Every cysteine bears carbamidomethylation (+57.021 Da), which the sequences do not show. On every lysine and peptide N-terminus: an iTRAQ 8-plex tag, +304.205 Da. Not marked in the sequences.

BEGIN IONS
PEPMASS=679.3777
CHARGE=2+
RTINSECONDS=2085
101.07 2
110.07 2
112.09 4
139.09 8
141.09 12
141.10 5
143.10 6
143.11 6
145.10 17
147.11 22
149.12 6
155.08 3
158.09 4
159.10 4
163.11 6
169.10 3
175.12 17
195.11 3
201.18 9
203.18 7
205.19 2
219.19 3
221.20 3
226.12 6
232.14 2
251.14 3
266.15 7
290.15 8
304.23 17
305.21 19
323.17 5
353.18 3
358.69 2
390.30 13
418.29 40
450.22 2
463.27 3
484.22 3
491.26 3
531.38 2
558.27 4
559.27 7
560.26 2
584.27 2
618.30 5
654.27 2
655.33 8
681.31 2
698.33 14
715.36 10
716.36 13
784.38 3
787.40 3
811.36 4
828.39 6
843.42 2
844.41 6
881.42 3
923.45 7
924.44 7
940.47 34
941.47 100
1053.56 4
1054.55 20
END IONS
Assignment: IPGAPPASMGR
How sure: 99%
Next best: none close
Monoisotopic mass: 1356.7491 Da
Precursor error: -6.0 ppm
Bond coverage: 7 of 10
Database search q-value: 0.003
Neutral mass: 1356.741 Da
Peaks accounted for:
| m/z | ion |
|---|---|
| 112.09 | immonium R-NH3 |
| 158.09 | y1-NH3 |
| 175.12 | y1 |
| 226.12 | internal PGA |
| 232.14 | y2 |
| 266.15 | internal APP |
| 323.17 | internal PGAP |
| 353.18 | internal PPAS |
| 390.30 | a1 |
| 418.29 | b1 |
| 450.22 | y4 |
| 484.22 | internal PPASM |
| 491.26 | internal PGAPPA |
| 618.30 | y6 |
| 698.33 | y7-NH3 |
| 715.36 | y7 |
| 843.42 | y9 |
| 923.45 | y10-NH3 |
| 940.47 | y10 |

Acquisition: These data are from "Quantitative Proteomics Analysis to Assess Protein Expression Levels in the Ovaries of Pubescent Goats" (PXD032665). The sample was sourced from Capra hircus. Sample conditions: strain: Anhui white goat; material: ovary; itraq mix: prepubertal and pubertal ovaries. Peptides were produced with trypsin as the protease. Data acquired on Q Exactive HF.